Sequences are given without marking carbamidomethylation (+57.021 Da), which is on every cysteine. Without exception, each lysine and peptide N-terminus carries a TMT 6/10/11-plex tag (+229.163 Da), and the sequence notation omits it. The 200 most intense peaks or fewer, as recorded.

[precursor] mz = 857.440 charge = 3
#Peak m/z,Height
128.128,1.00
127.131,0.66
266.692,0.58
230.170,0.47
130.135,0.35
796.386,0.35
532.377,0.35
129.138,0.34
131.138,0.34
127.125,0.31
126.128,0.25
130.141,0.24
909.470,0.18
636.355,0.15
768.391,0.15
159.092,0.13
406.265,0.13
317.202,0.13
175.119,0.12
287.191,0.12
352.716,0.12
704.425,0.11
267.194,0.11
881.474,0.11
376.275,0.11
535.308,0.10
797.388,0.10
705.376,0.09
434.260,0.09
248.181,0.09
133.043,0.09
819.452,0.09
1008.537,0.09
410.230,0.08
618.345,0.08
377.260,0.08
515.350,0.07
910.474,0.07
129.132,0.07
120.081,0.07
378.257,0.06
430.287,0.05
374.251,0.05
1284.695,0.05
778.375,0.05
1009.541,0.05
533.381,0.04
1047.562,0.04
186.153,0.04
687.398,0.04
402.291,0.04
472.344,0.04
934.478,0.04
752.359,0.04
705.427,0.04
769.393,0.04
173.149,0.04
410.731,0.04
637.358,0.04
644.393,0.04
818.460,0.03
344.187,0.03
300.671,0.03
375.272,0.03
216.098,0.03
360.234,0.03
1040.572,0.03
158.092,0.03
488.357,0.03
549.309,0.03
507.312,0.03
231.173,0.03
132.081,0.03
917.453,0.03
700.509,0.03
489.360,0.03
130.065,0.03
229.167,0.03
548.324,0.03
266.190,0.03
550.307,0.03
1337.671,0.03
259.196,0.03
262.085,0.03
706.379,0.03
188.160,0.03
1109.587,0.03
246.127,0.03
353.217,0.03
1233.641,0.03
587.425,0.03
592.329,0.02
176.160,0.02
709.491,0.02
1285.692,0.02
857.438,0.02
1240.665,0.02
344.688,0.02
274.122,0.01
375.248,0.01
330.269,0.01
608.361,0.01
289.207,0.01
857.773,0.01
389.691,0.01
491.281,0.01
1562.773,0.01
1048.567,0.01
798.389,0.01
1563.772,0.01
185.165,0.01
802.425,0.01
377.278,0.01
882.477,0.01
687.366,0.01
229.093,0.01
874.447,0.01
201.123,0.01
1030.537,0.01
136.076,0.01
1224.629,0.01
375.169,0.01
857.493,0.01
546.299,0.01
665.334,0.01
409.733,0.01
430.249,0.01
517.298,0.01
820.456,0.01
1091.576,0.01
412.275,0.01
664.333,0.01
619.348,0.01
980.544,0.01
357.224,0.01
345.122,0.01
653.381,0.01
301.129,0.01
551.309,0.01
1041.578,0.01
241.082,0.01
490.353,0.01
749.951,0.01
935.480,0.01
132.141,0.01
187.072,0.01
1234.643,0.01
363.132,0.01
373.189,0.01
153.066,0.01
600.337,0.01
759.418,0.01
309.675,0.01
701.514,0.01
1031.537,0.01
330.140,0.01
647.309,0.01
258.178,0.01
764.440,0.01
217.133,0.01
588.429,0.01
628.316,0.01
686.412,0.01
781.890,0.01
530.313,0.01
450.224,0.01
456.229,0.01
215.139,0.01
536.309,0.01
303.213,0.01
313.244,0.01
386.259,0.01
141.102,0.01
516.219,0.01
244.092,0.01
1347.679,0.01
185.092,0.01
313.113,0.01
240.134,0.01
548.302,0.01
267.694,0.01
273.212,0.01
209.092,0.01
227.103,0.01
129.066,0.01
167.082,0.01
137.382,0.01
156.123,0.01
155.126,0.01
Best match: GFTTCIVTNNWLDDGDKR, 0.99
Mods: only the fixed ones
Elemental formula: C106[13C]8H178N28[15N]2O35S
Bond coverage: 16 of 17
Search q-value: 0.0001
Peak annotations: immonium F at 120.081, reporter at 126.128, reporter at 127.125, reporter at 127.131, reporter at 128.128, reporter at 129.132, reporter at 129.138, reporter at 130.135, reporter at 130.141, reporter at 131.138, reporter isotope at 132.141, immonium C(cam) at 133.043, y(1)-NH3 at 158.092, immonium W at 159.092, y(1) at 175.119, internal-VT at 201.123, internal-TN at 216.098, internal-NN at 229.093, intact tag at 230.170, intact tag isotope at 231.173, internal-CI-CO at 246.127, y(2)-NH3++ at 258.178, a(1) at 259.196, internal-TC at 262.085, y(2)++ at 266.692, y(2)++ isotope at 267.194, y(2)++ 2nd isotope at 267.694, internal-CI at 274.122, b(1) at 287.191, internal-NW at 301.129, internal-TNN at 330.140, internal-TTC-H2O at 345.122, y(4)++ at 352.716, y(4)++ isotope at 353.217, internal-TTC at 363.132, internal-CIV at 373.189, internal-TCI at 375.169, a(2) at 406.265, y(5)++ at 410.230, y(5)++ isotope at 410.731, b(2) at 434.260, a(3) at 507.312, y(2)-NH3 at 515.350, internal-TNNW at 516.219, b(3)-H2O at 517.298, internal-GDK at 530.313, y(2) at 532.377, y(2) isotope at 533.381, b(3) at 535.308, b(3) isotope at 536.309, a(4) at 608.361, b(4)-H2O at 618.345, b(4)-H2O isotope at 619.348, b(4) at 636.355, b(4) isotope at 637.358, y(4)-H2O at 686.412, y(4)-NH3 at 687.398, y(4) at 704.425, y(4) isotope at 705.427, a(5) at 768.391, a(5) isotope at 769.393, b(5)-H2O at 778.375, y(11)++ at 781.890, b(5) at 796.386, b(5) isotope at 797.388, b(5) 2nd isotope at 798.389, y(5)-NH3 at 802.425, y(5) at 819.452, y(5) isotope at 820.456, prec+++ at 857.438, prec+++ isotope at 857.773, a(6) at 881.474, a(6) isotope at 882.477, b(6) at 909.470, b(6) isotope at 910.474, y(6)-NH3 at 917.453, y(6) at 934.478, y(6) isotope at 935.480, a(7) at 980.544, b(7) at 1008.537, b(7) isotope at 1009.541, y(7)-NH3 at 1030.537, y(7)-NH3 isotope at 1031.537, y(7) at 1047.562, y(7) isotope at 1048.567, b(8)-H2O at 1091.576, b(8) at 1109.587, y(8) at 1233.641, y(8) isotope at 1234.643, b(10) at 1337.671, y(9) at 1347.679, y(11) at 1562.773, y(11) isotope at 1563.772

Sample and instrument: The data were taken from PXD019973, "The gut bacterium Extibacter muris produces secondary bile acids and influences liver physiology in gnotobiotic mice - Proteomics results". The biological source of the sample is Mus musculus. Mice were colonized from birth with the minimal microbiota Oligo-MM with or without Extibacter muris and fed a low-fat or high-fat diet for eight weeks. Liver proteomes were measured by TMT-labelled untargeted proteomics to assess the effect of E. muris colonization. Sample conditions: material: liver. Proteins were digested with trypsin. Instrument used: Q Exactive HF.